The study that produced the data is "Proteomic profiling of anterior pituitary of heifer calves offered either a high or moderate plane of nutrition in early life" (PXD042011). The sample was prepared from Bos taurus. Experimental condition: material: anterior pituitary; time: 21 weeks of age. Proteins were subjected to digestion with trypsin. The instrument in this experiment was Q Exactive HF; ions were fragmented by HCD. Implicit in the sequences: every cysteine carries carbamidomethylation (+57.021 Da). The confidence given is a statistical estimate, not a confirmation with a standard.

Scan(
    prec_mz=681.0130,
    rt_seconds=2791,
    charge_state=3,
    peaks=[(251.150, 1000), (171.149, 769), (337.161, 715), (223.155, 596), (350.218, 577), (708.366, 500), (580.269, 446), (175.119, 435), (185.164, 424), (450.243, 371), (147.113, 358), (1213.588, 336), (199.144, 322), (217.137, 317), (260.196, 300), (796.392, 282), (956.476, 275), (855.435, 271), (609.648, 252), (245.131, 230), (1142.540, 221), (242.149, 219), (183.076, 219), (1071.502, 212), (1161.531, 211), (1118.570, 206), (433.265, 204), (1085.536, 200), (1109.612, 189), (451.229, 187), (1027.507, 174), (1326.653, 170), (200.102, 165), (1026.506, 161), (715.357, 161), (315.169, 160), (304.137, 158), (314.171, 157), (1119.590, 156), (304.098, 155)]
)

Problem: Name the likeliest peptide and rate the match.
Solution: AQHLHQLAADTFKEFER
Estimated confidence: 0.99
Not ruled out: none close

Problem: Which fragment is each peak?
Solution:
ion	m/z
internal HL	251.15
b3	337.16
internal HL-CO	223.16
y5	708.37
y4	580.27
y1	175.12
b4	450.24
y10	1213.59
y13++	796.39
y7	956.48
y6	855.44
y9	1142.54
internal QL	242.15
b2-NH3	183.08
y8	1071.50
b10	1085.54
y3	451.23
y11	1326.65
b2	200.10
b6	715.36

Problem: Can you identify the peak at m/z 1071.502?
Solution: The peak at m/z 1071.502 is assigned to y8, which represents the last 8 residues (DTFKEFER), charge 1+.